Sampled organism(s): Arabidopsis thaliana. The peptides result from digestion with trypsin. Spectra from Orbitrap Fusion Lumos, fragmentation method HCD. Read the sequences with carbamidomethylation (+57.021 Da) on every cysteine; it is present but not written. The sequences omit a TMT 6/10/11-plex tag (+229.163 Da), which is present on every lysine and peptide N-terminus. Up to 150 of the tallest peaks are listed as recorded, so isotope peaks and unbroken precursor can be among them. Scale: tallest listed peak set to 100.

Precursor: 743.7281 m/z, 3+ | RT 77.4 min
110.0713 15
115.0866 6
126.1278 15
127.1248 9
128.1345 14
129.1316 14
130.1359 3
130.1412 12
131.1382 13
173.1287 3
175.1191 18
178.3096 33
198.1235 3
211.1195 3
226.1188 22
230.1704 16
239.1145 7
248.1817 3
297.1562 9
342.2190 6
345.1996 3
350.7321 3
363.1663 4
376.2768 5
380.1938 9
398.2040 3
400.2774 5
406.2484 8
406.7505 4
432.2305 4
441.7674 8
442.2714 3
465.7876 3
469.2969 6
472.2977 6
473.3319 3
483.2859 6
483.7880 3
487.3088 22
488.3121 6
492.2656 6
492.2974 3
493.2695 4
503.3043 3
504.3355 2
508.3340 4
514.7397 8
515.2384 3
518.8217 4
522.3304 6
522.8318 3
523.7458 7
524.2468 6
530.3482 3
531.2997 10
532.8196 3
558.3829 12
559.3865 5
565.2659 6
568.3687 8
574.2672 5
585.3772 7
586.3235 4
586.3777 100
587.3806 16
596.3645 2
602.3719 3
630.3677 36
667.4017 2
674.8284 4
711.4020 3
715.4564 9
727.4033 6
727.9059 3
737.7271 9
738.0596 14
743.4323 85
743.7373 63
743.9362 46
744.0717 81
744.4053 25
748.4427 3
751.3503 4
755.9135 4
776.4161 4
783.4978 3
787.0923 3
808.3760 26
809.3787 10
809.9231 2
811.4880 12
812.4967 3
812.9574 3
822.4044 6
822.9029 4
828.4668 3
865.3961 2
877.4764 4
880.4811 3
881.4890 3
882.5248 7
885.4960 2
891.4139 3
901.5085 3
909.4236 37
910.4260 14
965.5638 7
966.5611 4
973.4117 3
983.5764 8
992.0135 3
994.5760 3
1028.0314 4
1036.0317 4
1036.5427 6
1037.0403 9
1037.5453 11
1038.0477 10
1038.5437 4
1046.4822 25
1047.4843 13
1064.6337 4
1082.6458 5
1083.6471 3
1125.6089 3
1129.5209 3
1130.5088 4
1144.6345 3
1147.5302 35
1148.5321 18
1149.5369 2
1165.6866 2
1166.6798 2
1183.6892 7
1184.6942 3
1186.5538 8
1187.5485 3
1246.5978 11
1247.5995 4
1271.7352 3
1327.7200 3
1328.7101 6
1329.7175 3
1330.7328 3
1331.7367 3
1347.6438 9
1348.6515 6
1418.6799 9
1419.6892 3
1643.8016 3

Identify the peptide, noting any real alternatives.
GISVPQATVTHTGFQWDR
Confidence in the match: confident, 99%

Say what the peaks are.
110.0713 immonium H, 126.1278 reporter ion, 127.1248 reporter ion, 128.1345 reporter ion, 129.1316 reporter ion, 130.1359 reporter ion, 130.1412 reporter ion, 131.1382 reporter ion, 175.1191 y1, 198.1235 int PQ-CO, 211.1195 int TH-CO, 226.1188 int PQ, 230.1704 intact tag, 239.1145 int TH, 297.1562 int PQA, 398.2040 int PQAT, 400.2774 b2, 469.2969 b3-H2O, 487.3088 b3, 488.3121 b3+i, 514.7397 y8-H2O²⁺, 515.2384 y8-H2O²⁺+i, 523.7458 y8²⁺, 524.2468 y8²⁺+i, 558.3829 a4, 559.3865 a4+i, 565.2659 y9-H2O²⁺, 568.3687 b4-H2O, 574.2672 y9²⁺, 586.3777 b4, 587.3806 b4+i, 711.4020 b12²⁺, 737.7271 precursor-H2O³⁺, 738.0596 precursor-H2O³⁺+i, 751.3503 y5, 783.4978 a6, 808.3760 y6, 809.3787 y6+i, 811.4880 b6, 812.4967 b6+i, 822.4044 y14²⁺, 822.9029 y14²⁺+i, 877.4764 b15²⁺, 882.5248 b7, 891.4139 y7-H2O, 909.4236 y7, 910.4260 y7+i, 965.5638 b8-H2O, 966.5611 b8-H2O+i, 983.5764 b8, 1028.0314 b17²⁺, 1046.4822 y8, 1047.4843 y8+i, 1064.6337 b9-H2O, 1082.6458 b9, 1083.6471 b9+i, 1129.5209 y9-H2O, 1130.5088 y9-NH3, 1147.5302 y9, 1148.5321 y9+i, 1149.5369 y9+2i, 1165.6866 b10-H2O, 1166.6798 b10-H2O+i, 1183.6892 b10, 1184.6942 b10+i, 1246.5978 y10, 1247.5995 y10+i, 1347.6438 y11, 1348.6515 y11+i, 1418.6799 y12, 1419.6892 y12+i, 1643.8016 y14

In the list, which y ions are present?
y1, y5, y6, y7, y8, y9, y10, y11, y12 and y14.

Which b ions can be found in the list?
b2, b3, b4, b6, b7, b8, b9, b10, b12, b15 and b17.

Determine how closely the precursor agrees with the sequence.
The theoretical m/z is 743.7253, which gives an error of +3.7 ppm.

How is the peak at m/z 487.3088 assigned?
The ion b3 gives the peak at m/z 487.3088; it corresponds to the first 3 residues (GIS), charge 1+.